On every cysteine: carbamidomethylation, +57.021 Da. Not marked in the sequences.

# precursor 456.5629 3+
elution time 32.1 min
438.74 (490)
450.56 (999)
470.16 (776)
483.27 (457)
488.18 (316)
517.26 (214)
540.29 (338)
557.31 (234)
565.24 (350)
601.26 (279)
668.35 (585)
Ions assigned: 488.18 = y4, 601.26 = y5, 483.27 = b4, 540.29 = b5, 668.35 = b6, 517.26 = b9^2, 470.16 = y4-H2O, 450.56 = prec-H2O^3
Hits:
1) HVVFGQVIEGMK with an aluminium ion in place of three protons (+23.958 Da); the site is not settled: very likely

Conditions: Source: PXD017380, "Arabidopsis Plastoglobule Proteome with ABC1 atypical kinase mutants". The biological source of the sample is Arabidopsis thaliana. Experimental condition: strain: Col-0; time: 2.5 weeks growth; medium: soil, 16 hour photoperiod. Proteins were digested with trypsin. MS instrument: Q Exactive.